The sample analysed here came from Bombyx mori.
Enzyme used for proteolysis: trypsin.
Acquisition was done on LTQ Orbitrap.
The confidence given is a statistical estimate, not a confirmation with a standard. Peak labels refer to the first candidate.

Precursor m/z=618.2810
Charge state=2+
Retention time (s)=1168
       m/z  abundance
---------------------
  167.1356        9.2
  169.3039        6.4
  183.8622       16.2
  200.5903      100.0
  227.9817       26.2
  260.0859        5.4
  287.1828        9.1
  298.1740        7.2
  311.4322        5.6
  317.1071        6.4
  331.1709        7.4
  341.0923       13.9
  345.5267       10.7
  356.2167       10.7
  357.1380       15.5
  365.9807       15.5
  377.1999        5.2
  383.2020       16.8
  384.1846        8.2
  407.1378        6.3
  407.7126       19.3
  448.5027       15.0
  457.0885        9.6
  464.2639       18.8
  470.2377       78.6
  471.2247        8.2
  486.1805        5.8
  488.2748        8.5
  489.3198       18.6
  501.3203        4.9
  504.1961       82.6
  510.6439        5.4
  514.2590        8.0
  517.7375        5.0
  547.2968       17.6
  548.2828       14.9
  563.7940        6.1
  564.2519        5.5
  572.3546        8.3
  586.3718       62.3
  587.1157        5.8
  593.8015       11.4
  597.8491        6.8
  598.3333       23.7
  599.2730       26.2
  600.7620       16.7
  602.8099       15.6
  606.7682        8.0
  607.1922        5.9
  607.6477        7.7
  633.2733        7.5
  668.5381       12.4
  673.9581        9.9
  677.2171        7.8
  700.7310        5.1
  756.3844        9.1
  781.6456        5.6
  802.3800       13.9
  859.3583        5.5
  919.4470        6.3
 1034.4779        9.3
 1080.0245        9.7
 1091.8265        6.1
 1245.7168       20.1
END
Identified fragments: 1034.4779: y8 | 756.3844: y6 | 514.2590: y4 | 317.1071: b3 | 919.4470: y7 | 859.3583: b7 | 377.1999: y3 | 517.7375: y8²⁺
Proposed sequence: SNDYELHTEK (highly likely)
Chemical formula: C52H78N14O21 | Calculated mass: 1234.5466 Da | Bond coverage: 5 of 9 | Measured neutral mass: 1234.547 Da